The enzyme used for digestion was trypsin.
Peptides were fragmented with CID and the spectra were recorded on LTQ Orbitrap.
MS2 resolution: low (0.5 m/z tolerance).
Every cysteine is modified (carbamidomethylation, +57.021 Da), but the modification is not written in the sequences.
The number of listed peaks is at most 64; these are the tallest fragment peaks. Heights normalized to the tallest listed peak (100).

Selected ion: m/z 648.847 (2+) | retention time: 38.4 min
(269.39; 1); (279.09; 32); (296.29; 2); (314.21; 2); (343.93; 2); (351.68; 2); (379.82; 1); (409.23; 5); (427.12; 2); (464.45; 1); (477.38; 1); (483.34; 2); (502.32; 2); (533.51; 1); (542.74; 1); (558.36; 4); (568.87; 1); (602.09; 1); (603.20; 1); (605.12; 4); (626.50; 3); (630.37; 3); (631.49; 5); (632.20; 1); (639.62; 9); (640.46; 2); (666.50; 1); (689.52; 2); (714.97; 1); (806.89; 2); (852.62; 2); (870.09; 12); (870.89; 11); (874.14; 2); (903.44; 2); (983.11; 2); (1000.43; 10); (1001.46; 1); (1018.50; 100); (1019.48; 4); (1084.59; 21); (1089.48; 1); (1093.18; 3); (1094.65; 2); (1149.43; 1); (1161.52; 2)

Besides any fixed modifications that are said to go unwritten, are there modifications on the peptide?
None to report.

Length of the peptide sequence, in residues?
Peptide length = 11 residues.

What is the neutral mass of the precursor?
Computed: 1295.679 Da. Method: (m/z − 1.00728) × 2.

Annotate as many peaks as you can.
mz,ion
1018.50,b9
279.09,y2
1084.59,y9
870.09,y7
1000.43,b9-H2O
409.23,b4-H2O
1019.48,b9+i
558.36,b10²⁺
483.34,y8-H2O²⁺
314.21,b3
1001.46,b9-H2O+i

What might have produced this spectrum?
VLTIPDHLEPY [99%]

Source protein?
Albonoursin synthase (albA_1, A0A1F2PIL0, Acetobacterium wieringae), residues 127 to 137 (not unique: other genes encoding it, 1).

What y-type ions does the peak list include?
y2, y7 and y9.